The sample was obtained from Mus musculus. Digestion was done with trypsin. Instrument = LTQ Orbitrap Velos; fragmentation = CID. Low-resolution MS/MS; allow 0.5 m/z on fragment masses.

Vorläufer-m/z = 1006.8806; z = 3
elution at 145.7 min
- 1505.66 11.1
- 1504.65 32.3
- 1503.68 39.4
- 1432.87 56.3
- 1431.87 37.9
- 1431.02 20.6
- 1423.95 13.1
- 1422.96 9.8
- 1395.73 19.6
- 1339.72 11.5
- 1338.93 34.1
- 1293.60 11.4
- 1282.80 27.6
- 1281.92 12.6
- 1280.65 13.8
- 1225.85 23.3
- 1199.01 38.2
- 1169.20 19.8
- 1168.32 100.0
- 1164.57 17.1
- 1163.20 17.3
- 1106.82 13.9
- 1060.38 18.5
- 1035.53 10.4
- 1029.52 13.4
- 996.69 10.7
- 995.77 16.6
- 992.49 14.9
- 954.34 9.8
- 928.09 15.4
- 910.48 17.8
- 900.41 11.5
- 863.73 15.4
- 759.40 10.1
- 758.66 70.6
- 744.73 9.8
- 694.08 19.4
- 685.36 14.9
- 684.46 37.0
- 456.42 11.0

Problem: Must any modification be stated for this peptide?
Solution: Yes, the peptide bears a TMT 6/10/11-plex tag on the N-terminus, a TMT 6/10/11-plex tag on K8 and N-ethylmaleimide on C14.

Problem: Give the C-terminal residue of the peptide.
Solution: R, that is, arginine.

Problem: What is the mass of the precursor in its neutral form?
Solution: Mass (neutral) 3017.620 Da, computed as (m/z − 1.00728) × 3.

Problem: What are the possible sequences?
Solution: [TMT6plex]-LILDSEEK[TMT6plex]EPLEEC[Nethylmaleimide]LAYLTAR (99%)

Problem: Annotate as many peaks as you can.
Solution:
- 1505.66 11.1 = ?
- 1504.65 32.3 = y12 13C
- 1503.68 39.4 = y12
- 1432.87 56.3 = ?
- 1431.87 37.9 = ?
- 1431.02 20.6 = ?
- 1423.95 13.1 = ?
- 1422.96 9.8 = b20(2+)
- 1395.73 19.6 = ?
- 1339.72 11.5 = ?
- 1338.93 34.1 = y20(2+)
- 1293.60 11.4 = y10
- 1282.80 27.6 = ?
- 1281.92 12.6 = y19(2+)
- 1280.65 13.8 = b17(2+)
- 1225.85 23.3 = y18(2+)
- 1199.01 38.2 = b16(2+)
- 1169.20 19.8 = ?
- 1168.32 100.0 = y17(2+)
- 1164.57 17.1 = y9
- 1163.20 17.3 = b15(2+)
- 1106.82 13.9 = b14(2+)
- 1060.38 18.5 = y15(2+)
- 1035.53 10.4 = y8
- 1029.52 13.4 = b7
- 996.69 10.7 = ?
- 995.77 16.6 = y14(2+)
- 992.49 14.9 = b13(2+)
- 954.34 9.8 = ?
- 928.09 15.4 = b12(2+)
- 910.48 17.8 = ?
- 900.41 11.5 = b6
- 863.73 15.4 = b11(2+)
- 759.40 10.1 = ?
- 758.66 70.6 = b9(2+)
- 744.73 9.8 = ?
- 694.08 19.4 = ?
- 685.36 14.9 = b4 13C
- 684.46 37.0 = b4
- 456.42 11.0 = b2

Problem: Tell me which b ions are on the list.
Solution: b2, b4, b6, b7, b9, b11, b12, b13, b14, b15, b16, b17 and b20.

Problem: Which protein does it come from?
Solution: FAD synthase (Flad1, Q8R123), residues 230 to 250.

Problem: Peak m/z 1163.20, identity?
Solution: The peak at m/z 1163.20 is b15(2+): the first 15 residues (LILDSEEKEPLEECL), charge 2+.

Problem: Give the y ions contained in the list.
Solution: y8, y9, y10, y12, y14, y15, y17, y18, y19 and y20.